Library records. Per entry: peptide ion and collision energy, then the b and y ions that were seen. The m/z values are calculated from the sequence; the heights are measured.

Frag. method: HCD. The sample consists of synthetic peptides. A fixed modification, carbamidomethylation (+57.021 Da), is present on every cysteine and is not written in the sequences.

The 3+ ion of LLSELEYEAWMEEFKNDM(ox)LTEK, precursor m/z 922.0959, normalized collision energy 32
227.175 , 100 b2
377.203 , 34 y3
1040.456 , 33 y16(2+)
894.403 , 28 y14(2+)
1269.556 , 28 y20(2+)
443.250 , 27 b4
1530.682 , 27 y12
314.207 , 26 b3
866.392 , 26 y7
858.884 , 21 y13(2+)
1399.641 , 21 y11
637.323 , 20 y5
1104.977 , 19 y17(2+)
958.924 , 18 y15(2+)
994.487 , 17 y8
276.155 , 17 y2
1141.556 , 16 y9
147.113 , 14 y1
1161.519 , 13 y18(2+)
765.844 , 13 y12(2+)
1716.761 , 10 y13
752.349 , 10 y6
490.287 , 9 y4
1787.798 , 7 y14
1064.483 , 6 b17(2+)
700.324 , 6 y11(2+)
1194.542 , 5 b19(2+)
1226.040 , 4 y19(2+)
556.334 , 4 b5
685.377 , 2 b6

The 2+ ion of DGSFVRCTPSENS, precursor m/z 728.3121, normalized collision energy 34
923.404 , 100 b8
220.093 , 54 y2
533.220 , 49 y5
1236.531 , 41 b11
260.088 , 39 b3
1107.489 , 32 b10
662.326 , 24 b6
950.400 , 23 y8
173.056 , 19 b2
822.356 , 18 b7
106.050 , 17 y1
407.156 , 11 b4
1049.468 , 10 y9
462.206 , 8 b8(2+)
506.225 , 7 b5
436.167 , 5 y4
349.135 , 5 y3
1020.457 , 4 b9

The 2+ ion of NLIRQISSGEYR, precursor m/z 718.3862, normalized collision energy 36
1098.590 , 100 b10
175.119 , 92 y1
338.182 , 79 y2
228.134 , 68 b2
939.453 , 61 y8
698.310 , 54 y6
811.394 , 45 y7
497.319 , 29 b4
341.218 , 26 b3
738.462 , 16 b6
611.278 , 15 y5
969.548 , 15 b9
625.378 , 14 b5
1261.654 , 13 b11
548.281 , 11 y9(2+)
825.494 , 6 b7
524.246 , 6 y4
604.823 , 6 y10(2+)
912.526 , 5 b8

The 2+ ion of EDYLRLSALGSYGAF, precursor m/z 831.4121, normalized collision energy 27
1061.563 , 100 b9
166.086 , 85 y1
1205.616 , 73 b11
713.354 , 49 b13(2+)
948.479 , 48 b8
1368.679 , 45 b12
237.123 , 42 y2
1118.584 , 35 b10
1425.701 , 31 b13
457.208 , 28 y4
294.145 , 25 y3
877.441 , 25 b7
601.262 , 19 y6
603.312 , 19 b11(2+)
677.325 , 19 b5
790.409 , 15 b6
714.346 , 15 y7
559.796 , 14 b10(2+)
1496.738 , 12 b14
748.873 , 12 b14(2+)
1141.600 , 10 y11
245.077 , 9 b2
408.140 , 9 b3
531.285 , 8 b9(2+)
684.843 , 7 b12(2+)
544.240 , 6 y5
785.383 , 6 y8
1254.684 , 5 y12
474.743 , 4 b8(2+)
872.415 , 2 y9
985.499 , 2 y10